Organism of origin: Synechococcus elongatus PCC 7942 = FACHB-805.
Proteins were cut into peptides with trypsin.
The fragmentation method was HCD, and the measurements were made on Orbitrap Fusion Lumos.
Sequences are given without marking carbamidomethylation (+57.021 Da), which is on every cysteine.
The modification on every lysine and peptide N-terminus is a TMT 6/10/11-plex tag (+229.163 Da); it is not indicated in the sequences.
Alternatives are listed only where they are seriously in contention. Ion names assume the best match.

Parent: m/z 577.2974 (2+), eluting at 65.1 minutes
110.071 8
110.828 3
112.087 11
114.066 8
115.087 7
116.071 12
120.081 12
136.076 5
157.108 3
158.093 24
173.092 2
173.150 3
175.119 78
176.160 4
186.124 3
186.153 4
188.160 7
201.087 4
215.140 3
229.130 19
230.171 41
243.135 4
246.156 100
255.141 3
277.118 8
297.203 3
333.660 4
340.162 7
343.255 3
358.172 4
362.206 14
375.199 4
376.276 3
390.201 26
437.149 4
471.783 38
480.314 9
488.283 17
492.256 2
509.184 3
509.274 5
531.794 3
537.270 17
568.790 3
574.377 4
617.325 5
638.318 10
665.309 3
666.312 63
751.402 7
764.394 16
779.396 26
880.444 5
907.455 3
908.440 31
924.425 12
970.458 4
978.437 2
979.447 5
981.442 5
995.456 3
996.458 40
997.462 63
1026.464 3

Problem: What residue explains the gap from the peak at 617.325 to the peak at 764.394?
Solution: That is a gap of 147.069, so it matches phenylalanine (F) (residue mass 147.068).

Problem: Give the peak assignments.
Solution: 175.119 -> y1; 246.156 -> y2; 375.199 -> y3; 488.283 -> y4; 617.325 -> y5; 764.394 -> y6; 390.201 -> b1; 537.270 -> b2; 666.312 -> b3; 779.396 -> b4; 908.440 -> b5; 157.108 -> y1-H2O; 158.093 -> y1-NH3; 229.130 -> y2-NH3; 358.172 -> y3-NH3; 362.206 -> a1; 509.274 -> a2; 638.318 -> a3; 751.402 -> a4; 880.444 -> a5; 568.790 -> precursor-NH3++; 173.092 -> EA-CO internal; 201.087 -> EA internal; 215.140 -> EI-CO internal; 243.135 -> EI internal; 277.118 -> FE internal; 112.087 -> imm R-NH3; 120.081 -> imm F; 230.171 -> intact tag

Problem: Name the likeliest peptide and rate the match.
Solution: CFEIEAR
Confidence: 0.99

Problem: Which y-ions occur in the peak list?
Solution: y1, y2, y3, y4, y5 and y6.